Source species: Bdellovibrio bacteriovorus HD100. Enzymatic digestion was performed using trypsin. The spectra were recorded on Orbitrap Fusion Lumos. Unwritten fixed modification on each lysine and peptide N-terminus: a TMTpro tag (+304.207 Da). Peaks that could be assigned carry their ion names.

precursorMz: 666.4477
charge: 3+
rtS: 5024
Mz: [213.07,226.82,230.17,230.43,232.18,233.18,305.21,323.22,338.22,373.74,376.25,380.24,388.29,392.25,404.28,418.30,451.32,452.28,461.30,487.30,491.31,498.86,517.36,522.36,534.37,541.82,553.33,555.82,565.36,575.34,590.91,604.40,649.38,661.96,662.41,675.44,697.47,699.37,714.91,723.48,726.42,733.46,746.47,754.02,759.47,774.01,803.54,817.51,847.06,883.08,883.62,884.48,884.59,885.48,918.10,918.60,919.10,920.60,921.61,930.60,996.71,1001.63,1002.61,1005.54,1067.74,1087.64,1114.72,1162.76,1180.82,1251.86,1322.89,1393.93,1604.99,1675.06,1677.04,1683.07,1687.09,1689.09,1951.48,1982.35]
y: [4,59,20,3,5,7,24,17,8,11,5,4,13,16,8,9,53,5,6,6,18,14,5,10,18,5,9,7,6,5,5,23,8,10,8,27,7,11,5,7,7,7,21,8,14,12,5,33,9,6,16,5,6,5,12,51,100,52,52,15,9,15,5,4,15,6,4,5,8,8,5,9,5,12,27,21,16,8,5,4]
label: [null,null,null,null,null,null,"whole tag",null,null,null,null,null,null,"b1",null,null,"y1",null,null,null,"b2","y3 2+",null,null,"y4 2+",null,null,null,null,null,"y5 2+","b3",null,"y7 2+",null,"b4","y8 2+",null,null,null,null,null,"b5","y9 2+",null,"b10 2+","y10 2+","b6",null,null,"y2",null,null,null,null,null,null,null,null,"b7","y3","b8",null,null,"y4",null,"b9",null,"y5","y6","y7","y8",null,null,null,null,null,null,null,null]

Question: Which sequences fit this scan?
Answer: SVLAAALALKK
Chance of being right: 90%
Alternative assignments: SVIAAALALKK 5%
These differ only by I and L, which have the same mass.